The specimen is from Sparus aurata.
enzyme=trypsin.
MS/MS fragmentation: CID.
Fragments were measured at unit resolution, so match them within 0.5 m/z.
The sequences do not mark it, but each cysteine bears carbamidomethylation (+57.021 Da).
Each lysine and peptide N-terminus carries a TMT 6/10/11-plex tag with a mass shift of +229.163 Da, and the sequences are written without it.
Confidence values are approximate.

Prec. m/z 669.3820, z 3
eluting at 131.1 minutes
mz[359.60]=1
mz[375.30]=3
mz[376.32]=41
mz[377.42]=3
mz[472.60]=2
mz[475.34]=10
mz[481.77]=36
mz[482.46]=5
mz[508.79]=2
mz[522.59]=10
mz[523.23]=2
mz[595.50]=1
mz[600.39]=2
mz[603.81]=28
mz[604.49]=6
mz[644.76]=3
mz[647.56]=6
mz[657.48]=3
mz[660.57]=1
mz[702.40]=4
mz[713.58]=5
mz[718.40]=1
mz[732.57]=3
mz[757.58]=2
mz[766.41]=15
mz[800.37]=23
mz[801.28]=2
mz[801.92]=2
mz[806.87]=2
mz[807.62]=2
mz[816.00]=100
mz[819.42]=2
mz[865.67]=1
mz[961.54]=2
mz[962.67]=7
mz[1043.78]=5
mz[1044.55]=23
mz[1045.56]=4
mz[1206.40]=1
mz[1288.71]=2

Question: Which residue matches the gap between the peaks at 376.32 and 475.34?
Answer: The observed gap, 99.02, agrees with the residue mass of valine (V), 99.07.

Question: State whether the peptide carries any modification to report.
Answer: No, none to report.

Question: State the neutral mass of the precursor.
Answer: Neutral mass = 3 × (m/z − 1.00728) = 2005.124 Da.

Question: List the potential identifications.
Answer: IEQLSPFPFDQVK
Conf.: confident, 99%

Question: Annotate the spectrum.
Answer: 376.32 (y1) | 475.34 (y2) | 962.67 (y6) | 481.77 (y6++) | 603.81 (y8++) | 647.56 (y9++) | 600.39 (b3) | 713.58 (b4) | 800.37 (b5) | 1044.55 (b7) | 522.59 (b7++) | 1288.71 (b9) | 702.40 (b10++) | 766.41 (b11++) | 816.00 (b12++) | 757.58 (b11-H2O++) | 377.42 (y1 isotope) | 801.28 (b5 isotope) | 1045.56 (b7 isotope)

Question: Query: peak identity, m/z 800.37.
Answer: The identity of the m/z 800.37 peak is b5: the first 5 residues (IEQLS), charge 1+.

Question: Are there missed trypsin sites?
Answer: No site was missed.

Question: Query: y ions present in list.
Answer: y1, y2, y6, y8 and y9.

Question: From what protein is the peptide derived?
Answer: 2-oxoglutarate dehydrogenase complex component E1 (OGDH, A0A671TLQ0), residues 961 to 973.